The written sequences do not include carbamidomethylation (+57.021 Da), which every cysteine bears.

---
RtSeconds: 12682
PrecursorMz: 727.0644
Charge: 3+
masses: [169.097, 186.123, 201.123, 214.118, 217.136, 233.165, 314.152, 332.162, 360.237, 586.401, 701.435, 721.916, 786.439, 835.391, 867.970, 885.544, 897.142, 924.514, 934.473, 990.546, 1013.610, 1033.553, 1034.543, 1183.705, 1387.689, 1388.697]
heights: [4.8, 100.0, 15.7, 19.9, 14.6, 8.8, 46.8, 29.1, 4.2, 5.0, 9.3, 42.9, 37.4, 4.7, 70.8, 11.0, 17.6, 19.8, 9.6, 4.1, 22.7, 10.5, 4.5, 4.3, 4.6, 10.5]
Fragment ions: y3 +GRK 360.237 | y5 +LL 586.401 | y6 +D 701.435 | y8 +AL 885.544 | y9 +Q 1013.610 | y11 +GI 1183.705 | y14(2+) +GTT 721.916 | y15(2+) +E 786.439 | y16(2+) +Y 867.970 | y17(2+) +L 924.514 | y19(2+) +SM 1033.553 | b2 +IS 201.123 | b3 +M 332.162 | b3-H2O 314.152
Likeliest peptide: ISMLYEGTTGIQALDLLGRK
Reliability: high, 99%
Precursor mass error: -0.2 ppm | Organism: Pseudomonas putida | Precursor neutral mass: 2178.171 Da

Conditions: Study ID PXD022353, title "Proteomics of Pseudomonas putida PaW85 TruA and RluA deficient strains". The sample is from Pseudomonas putida KT2440. Recorded for this sample: strain: PaW85 (KT2440 isogenic); material: whole cells; genotype: wild type; medium: M9 glucose + casamino acids; time: mid-log phase. Digestion enzyme: trypsin. Acquisition instrument: LTQ Orbitrap XL.